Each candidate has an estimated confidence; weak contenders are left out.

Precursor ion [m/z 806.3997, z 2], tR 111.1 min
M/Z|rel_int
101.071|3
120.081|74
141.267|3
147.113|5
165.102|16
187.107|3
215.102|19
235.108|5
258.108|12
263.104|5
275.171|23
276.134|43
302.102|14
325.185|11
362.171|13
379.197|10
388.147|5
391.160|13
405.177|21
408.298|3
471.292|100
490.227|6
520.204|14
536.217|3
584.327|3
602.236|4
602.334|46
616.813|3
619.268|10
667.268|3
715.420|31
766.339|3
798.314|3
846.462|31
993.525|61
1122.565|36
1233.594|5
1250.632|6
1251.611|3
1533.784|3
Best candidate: VDFQEFMIMPVGAK, secure, 99%
Formula: C74H114N16O20S2 | Calculated monoisotopic mass: 1610.7837 Da | Matched intensity: 90% | Backbone bonds with an ion: 10 of 13 | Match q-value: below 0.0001 | Stretches of unproven order: V1-D2, P10-V11, G12-A13
Fragment matches:
101.07 → imm Q
120.08 → imm F
147.11 → y1
187.11 → a2
215.10 → b2
235.11 → int. DF-28
258.11 → int. QE
263.10 → int. DF
275.17 → y3
276.13 → int. FQ
325.19 → int. PVGA
362.17 → b3
391.16 → int. DFQ
405.18 → int. FQE
471.29 → y5
490.23 → b4
520.20 → int. DFQE
536.22 → int. QEFM
602.33 → y6
616.81 → y11-18(2+)
619.27 → b5
715.42 → y7
766.34 → b6
846.46 → y8
993.53 → y9
1122.57 → y10
1233.59 → y11-17
1250.63 → y11

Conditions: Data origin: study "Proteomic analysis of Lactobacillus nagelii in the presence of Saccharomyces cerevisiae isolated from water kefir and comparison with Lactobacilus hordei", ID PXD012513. Recorded for this sample: organism: Liquorilactobacillus hordei; strain: TMW 1.1822; material: whole culture cells; treatment: none (single culture); time: 10 hour; medium: water kefir medium. The digest was prepared with trypsin. Fragment spectra were generated by HCD and measured on Q Exactive HF.